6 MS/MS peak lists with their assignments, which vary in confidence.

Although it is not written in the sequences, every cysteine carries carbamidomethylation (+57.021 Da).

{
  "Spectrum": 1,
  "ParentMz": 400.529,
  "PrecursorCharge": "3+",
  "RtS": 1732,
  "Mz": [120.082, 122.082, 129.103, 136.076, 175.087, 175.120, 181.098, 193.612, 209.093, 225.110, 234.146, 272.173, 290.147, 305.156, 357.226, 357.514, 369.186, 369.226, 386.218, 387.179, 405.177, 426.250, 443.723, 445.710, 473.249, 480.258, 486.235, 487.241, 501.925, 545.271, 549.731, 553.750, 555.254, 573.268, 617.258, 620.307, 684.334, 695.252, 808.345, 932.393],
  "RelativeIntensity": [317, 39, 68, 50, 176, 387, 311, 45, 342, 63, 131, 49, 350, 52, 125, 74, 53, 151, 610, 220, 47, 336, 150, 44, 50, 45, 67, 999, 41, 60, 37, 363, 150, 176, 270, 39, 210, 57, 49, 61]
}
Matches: {"EPSLRPDDDR": "99%"}
Protein's organism: Homo sapiens | Measured neutral mass: 1198.565 Da
Explained peaks: 175.120 y1, 209.093 b2-H2O, 290.147 y2, 357.226 internal SLR, 357.514 y9(3+), 387.179 y6(2+), 405.177 y3, 443.723 y7(2+), 487.241 y8(2+), 617.258 y5

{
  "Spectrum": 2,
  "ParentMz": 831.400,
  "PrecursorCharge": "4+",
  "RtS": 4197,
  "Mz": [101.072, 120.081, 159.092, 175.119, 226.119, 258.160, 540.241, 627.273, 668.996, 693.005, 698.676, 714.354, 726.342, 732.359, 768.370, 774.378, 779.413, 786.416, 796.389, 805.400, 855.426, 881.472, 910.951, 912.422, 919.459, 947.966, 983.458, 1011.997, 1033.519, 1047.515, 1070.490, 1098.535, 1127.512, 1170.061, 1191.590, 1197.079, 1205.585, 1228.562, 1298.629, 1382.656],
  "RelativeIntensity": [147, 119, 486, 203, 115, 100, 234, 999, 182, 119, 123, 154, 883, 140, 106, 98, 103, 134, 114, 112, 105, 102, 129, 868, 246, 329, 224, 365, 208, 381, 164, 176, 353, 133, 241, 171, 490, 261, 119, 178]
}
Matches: {"QSQQGSRGQNRPGVQTQGQATGSAWVSSYDR at M+1": "90%"}
Protein's organism: Homo sapiens | Measured neutral mass: 3321.571 Da (M+1 peak)
Explained peaks: 101.072 a1, 159.092 immonium W, 175.119 y1, 540.241 y4, 627.273 y5, 698.676 b20(3+), 726.342 y6, 732.359 b21(3+), 796.389 b15-NH3(2+), 855.426 b16(2+), 912.422 y7, 919.459 b17(2+), 947.966 b18(2+), 983.458 y8, 1011.997 b19(2+), 1047.515 b20(2+), 1070.490 y9, 1127.512 y10, 1170.061 b23(2+), 1197.079 b24-NH3(2+), 1205.585 b24(2+), 1228.562 y11, 1298.629 b25(2+), 1382.656 b27-H2O(2+)

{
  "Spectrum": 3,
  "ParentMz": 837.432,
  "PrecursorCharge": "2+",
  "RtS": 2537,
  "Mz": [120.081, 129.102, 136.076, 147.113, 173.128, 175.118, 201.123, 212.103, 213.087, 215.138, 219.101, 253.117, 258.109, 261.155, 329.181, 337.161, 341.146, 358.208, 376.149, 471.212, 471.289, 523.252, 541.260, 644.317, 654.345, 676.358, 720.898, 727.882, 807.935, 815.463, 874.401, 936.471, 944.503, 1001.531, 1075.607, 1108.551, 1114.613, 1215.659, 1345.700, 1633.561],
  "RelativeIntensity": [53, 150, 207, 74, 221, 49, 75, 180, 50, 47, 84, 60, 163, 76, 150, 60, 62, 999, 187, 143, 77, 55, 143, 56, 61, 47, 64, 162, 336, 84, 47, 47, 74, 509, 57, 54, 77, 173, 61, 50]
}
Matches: {"SIQETLGESGSLLPNK at M+1": "90%"}
Protein's organism: Homo sapiens | Measured neutral mass: 1672.849 Da (M+1 peak)
Explained peaks: 129.102 y1-H2O, 147.113 y1, 173.128 a2, 201.123 b2, 212.103 internal PN, 215.138 internal TL, 258.109 internal QE, 261.155 y2, 329.181 b3, 358.208 y3, 471.289 y4, 541.260 b5-H2O, 654.345 b6-H2O, 727.882 y14-H2O(2+), 815.463 y8, 944.503 y9, 1001.531 y10, 1114.613 y11, 1215.659 y12

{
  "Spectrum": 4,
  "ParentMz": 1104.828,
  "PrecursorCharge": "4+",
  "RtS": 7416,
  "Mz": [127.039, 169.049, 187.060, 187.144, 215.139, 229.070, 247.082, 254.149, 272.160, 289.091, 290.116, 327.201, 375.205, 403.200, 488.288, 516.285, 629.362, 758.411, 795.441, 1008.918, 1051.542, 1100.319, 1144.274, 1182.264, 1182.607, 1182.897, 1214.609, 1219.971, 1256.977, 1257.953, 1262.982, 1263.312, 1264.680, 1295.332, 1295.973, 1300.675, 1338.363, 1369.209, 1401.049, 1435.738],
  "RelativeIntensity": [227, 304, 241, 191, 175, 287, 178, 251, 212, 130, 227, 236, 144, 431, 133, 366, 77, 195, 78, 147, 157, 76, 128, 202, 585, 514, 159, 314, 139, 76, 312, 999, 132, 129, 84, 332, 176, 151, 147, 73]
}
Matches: {"ITGMLLEIDNSELLHMLESPESLRSKVDEAVAVLQAHQAK at M+1": "55%"}
Measured neutral mass: 4415.283 Da (M+1 peak)
Explained peaks: 187.144 a2, 215.139 b2, 254.149 b3-H2O, 272.160 b3, 290.116 internal TGM, 375.205 a4, 403.200 b4, 488.288 a5, 516.285 b5, 629.362 b6, 758.411 b7, 795.441 y7, 1100.319 prec-NH3(4+), 1182.264 y32(3+), 1182.607 y32(3+) M+1, 1219.971 y33(3+), 1262.982 y34(3+), 1263.312 y34(3+) M+1, 1264.680 y12, 1300.675 y35(3+), 1338.363 y36(3+), 1401.049 y38(3+)

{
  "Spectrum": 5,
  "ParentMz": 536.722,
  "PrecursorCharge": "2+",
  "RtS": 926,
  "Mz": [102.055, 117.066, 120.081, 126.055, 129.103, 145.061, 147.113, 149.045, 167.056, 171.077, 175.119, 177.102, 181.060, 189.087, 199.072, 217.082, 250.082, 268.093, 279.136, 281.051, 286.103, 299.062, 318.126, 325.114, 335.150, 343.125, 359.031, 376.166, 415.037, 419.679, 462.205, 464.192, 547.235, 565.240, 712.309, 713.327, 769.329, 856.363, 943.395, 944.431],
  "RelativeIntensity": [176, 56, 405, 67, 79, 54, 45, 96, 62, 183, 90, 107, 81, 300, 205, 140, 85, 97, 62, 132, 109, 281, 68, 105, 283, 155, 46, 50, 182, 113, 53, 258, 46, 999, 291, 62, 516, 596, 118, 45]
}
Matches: {"Q(+0.98)SSGFTECR": "99%"}
Protein's organism: Homo sapiens | Measured neutral mass: 1071.429 Da
Explained peaks: 102.055 a1, 117.066 internal SG-CO, 120.081 immonium F, 145.061 internal SG, 175.119 y1, 189.087 a2, 199.072 b2-H2O, 217.082 b2, 286.103 b3-H2O, 318.126 y2-NH3, 335.150 y2, 343.125 b4-H2O, 376.166 y6-H2O(2+), 419.679 y7-H2O(2+), 464.192 y3, 547.235 y4-H2O, 565.240 y4, 712.309 y5, 769.329 y6, 856.363 y7, 943.395 y8

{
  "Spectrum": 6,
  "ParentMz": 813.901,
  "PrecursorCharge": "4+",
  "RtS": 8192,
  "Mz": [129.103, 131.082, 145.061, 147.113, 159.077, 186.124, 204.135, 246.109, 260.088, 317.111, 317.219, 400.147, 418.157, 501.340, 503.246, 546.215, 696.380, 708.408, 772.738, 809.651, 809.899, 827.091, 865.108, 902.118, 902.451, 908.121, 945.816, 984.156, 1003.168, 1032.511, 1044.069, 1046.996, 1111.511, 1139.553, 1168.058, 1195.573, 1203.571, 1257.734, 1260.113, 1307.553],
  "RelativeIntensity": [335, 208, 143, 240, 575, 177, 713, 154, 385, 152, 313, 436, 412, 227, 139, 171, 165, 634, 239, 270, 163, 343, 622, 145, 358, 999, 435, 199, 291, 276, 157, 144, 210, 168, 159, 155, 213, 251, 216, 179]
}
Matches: {"TGSGDIENYNDATQ(+0.98)VRDCRLSGLLDLALGK": "70%", "TGSGDIENYN(+0.98)DATQVRDCRLSGLLDLALGK": "10%", "TGSGDIEN(+0.98)YNDATQVRDCRLSGLLDLALGK": "10%"}
These differ only in where the modification sits.
Measured neutral mass: 3251.575 Da
Explained peaks (first sequence): 129.103 y1-H2O, 131.082 a2, 145.061 internal GS, 147.113 y1, 159.077 b2, 186.124 y2-H2O, 204.135 y2, 246.109 b3, 260.088 internal SGD, 317.111 internal GSGD, 317.219 y3, 400.147 b5-H2O, 418.157 b5, 501.340 y5, 696.380 y19(3+), 708.408 y13(2+), 772.738 y21(3+), 809.651 prec-NH3(4+), 809.899 prec-NH3(4+) M+1, 827.091 y22(3+), 865.108 y23(3+), 908.121 y24(3+), 945.816 y25(3+), 984.156 y26(3+), 1003.168 y27(3+), 1044.069 y19(2+)

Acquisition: Species sampled: Homo sapiens. Cleavage enzyme: trypsin. Fragmentation mode: HCD.